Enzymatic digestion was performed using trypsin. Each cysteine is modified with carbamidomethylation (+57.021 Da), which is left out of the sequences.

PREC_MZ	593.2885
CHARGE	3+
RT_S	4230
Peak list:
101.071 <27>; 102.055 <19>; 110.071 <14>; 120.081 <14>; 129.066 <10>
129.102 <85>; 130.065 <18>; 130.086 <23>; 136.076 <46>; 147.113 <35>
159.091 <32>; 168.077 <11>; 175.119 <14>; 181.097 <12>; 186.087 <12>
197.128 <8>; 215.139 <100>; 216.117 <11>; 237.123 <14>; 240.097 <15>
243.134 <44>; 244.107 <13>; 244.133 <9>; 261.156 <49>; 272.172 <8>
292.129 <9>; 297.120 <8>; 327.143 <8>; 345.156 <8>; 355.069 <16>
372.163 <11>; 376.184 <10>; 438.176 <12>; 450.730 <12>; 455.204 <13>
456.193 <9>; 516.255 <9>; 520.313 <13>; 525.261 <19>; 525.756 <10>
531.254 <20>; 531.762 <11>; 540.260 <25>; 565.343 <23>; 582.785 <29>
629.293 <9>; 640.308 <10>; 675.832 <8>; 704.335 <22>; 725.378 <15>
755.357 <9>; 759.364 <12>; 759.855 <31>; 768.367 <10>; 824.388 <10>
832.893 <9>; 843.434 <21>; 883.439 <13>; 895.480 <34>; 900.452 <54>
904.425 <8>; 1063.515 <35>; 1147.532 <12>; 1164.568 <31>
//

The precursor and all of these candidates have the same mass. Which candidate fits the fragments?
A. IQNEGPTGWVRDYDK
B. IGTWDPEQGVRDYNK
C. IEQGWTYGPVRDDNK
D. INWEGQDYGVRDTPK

C fits best. Matched b and y ions: 2 for A, 4 for B, 15 for C and 3 for D.

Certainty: firm
Marked peaks: 215.14 a2; 129.10 y1-H2O; 900.45 y8; 261.16 y2; 136.08 Y immonium; 243.13 b2; 1063.52 y9; 147.11 y1; 159.09 W immonium; 1164.57 y10; 759.86 y13-NH3^2; 582.79 y10^2; 101.07 Q immonium; 130.09 y1-NH3; 704.34 y12^2; 843.43 y7; 102.06 E immonium; 883.44 y8-NH3; 244.11 internal GW; 1147.53 y10-NH3; 759.36 b13^2; 450.73 y8^2; 186.09 internal QG; 376.18 y3; 768.37 y13^2; 629.29 y5-H2O; 244.13 y2-NH3; 832.89 y14^2; 345.16 internal GWT; 197.13 internal PV; 675.83 y11^2; 327.14 internal GWT-H2O